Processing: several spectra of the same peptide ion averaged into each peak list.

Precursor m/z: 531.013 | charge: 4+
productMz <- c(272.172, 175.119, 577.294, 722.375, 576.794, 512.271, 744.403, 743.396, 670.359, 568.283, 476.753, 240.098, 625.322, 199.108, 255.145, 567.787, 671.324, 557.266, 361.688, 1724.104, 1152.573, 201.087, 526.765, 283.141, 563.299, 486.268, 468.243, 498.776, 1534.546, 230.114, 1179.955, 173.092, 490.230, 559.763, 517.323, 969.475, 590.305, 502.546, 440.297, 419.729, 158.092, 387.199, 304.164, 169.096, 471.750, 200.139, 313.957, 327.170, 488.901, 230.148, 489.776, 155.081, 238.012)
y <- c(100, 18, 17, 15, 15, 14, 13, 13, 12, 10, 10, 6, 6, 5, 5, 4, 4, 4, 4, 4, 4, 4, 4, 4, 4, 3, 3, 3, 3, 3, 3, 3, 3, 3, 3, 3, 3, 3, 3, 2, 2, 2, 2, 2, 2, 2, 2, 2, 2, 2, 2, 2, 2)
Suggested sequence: KREQQPANAEPEEQVDPR (confident, 99%)
PTMs: none; Theoretical neutral mass: 2120.0247 Da; Intensity explained: 67%; Protein match: Ion-translocating oxidoreductase complex subunit C (rsxC, P77611); Species: Escherichia coli; Order not fixed by the main ion series: K1-Q5, P6-A7, E12-Q14
Assignments: 175.12 -> y1; 272.17 -> y2; 387.20 -> y3; 486.27 -> y4; 969.48 -> y8; 670.36 -> b5; 419.73 -> b7++; 476.75 -> b8++; 512.27 -> b9++; 1152.57 -> b10; 576.79 -> b10++; 625.32 -> b11++; 158.09 -> y1-NH3; 255.15 -> y2-NH3; 327.17 -> b5-NH3++; 567.79 -> b10-H2O++; 568.28 -> b10-NH3++; 526.77 -> p-NH3++++; 169.10 -> internal PA; 173.09 -> internal AE-CO; 201.09 -> internal AE; 283.14 -> internal PAN; 577.29 -> b10++ isotope

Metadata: The biological source of the sample is Escherichia coli. Fragmentation was done with HCD.